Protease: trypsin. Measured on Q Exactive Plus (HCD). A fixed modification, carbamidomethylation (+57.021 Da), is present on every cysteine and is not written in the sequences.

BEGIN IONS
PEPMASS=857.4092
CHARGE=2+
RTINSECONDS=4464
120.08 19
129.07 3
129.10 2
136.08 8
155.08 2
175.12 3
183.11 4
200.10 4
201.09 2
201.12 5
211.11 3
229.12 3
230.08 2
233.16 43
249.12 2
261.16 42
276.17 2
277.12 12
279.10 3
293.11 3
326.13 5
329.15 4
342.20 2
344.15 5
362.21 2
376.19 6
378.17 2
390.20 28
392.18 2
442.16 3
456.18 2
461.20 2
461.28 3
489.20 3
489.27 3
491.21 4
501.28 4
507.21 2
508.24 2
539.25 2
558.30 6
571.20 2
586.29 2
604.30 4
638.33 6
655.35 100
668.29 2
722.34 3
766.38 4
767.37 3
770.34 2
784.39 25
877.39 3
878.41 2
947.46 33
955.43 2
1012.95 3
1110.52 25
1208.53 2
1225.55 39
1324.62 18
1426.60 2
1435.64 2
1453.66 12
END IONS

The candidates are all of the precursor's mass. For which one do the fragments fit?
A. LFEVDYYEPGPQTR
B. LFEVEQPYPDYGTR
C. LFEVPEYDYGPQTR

(A)

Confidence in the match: 99%
Identified fragments: {"120.08": "immonium F", "136.08": "immonium Y", "155.08": "internal PG", "175.12": "y(1)", "201.12": "internal EV-CO", "211.11": "internal EV-H2O", "229.12": "internal EV", "233.16": "a(2)", "249.12": "internal FE-CO", "261.16": "b(2)", "276.17": "y(2)", "277.12": "internal FE", "279.10": "internal DY", "293.11": "internal YE", "326.13": "internal EVD-H2O", "344.15": "internal EVD", "362.21": "a(3)", "376.19": "internal FEV", "378.17": "internal VDY", "390.20": "b(3)", "442.16": "internal DYY", "456.18": "internal YYE", "461.28": "a(4)", "489.27": "b(4)", "501.28": "y(4)", "507.21": "internal EVDY", "558.30": "y(5)", "571.20": "internal DYYE", "586.29": "b(5)-H2O", "604.30": "b(5)", "638.33": "y(6)-NH3", "655.35": "y(6)", "766.38": "y(7)-H2O", "767.37": "b(6)", "784.39": "y(7)", "947.46": "y(8)", "1110.52": "y(9)", "1208.53": "y(10)-NH3", "1225.55": "y(10)", "1324.62": "y(11)", "1435.64": "y(12)-H2O", "1453.66": "y(12)"}